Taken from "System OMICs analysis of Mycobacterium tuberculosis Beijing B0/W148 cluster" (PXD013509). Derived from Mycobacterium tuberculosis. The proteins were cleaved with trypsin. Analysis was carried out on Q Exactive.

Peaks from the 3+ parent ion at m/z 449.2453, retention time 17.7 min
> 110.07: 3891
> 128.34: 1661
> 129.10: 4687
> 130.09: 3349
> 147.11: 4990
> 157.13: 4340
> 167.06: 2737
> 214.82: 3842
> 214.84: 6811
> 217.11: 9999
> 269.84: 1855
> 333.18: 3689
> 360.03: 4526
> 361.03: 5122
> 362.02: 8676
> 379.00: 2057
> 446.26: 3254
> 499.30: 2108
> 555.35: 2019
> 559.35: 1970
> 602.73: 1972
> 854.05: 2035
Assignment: GHTHAPSVLIGEK
Match confidence: fairly confident
Competing matches: -
Modified residues: none
Molecular formula: C59H96N18O18
Bonds covered: 4 of 12
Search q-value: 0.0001
Observed mass: 1344.714 Da
Labelled peaks: Imm-H = 110.07; y1-H2O = 129.10; y1-NH3 = 130.09; y1 = 147.11; y3 = 333.18; y4 = 446.26; y5 = 559.35